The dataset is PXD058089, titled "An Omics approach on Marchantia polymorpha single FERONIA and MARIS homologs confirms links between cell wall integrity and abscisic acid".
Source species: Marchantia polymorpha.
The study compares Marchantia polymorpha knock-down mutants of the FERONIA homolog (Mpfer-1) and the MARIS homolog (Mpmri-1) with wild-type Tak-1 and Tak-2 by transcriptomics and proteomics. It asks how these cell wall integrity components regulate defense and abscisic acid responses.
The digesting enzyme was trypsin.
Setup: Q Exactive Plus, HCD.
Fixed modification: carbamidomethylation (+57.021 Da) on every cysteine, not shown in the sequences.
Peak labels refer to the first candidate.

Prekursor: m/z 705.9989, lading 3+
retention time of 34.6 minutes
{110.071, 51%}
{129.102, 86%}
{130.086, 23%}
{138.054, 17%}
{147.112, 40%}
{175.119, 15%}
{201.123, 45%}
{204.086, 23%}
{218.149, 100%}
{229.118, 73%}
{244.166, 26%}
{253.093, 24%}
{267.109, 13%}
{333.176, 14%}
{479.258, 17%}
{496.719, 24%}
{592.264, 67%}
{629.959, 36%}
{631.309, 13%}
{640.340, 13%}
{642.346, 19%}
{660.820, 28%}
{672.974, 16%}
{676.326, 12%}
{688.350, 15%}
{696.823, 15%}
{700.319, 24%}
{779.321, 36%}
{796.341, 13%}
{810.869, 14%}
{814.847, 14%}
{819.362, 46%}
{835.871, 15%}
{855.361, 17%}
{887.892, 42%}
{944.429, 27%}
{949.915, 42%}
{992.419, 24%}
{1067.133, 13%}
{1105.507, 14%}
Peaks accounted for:
110.071  immonium H
129.102  y1-H2O
130.086  y1-NH3
147.112  y1
201.123  a2
218.149  y2
229.118  b2
253.093  internal HD
333.176  y3
479.258  b4
496.719  y8^2+
592.264  y15^3+
629.959  y16^3+
631.309  b11^2+
660.820  y11^2+
672.974  y17^3+
700.319  p-NH3^3+
796.341  b7
810.869  b14^2+
819.362  y14^2+
855.361  y7
887.892  y15^2+
944.429  y16^2+
949.915  b16^2+
992.419  y8
1105.507  y9
What it could be:
1. VEIHDSDSKLHEETYDAK, secure
Mods: none
Elemental formula: C90H138N24O35
Precursor error: -0.4 ppm
Matched intensity: 79%
Cleavages seen: 12 of 17
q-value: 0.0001
Measured neutral mass: 2114.975 Da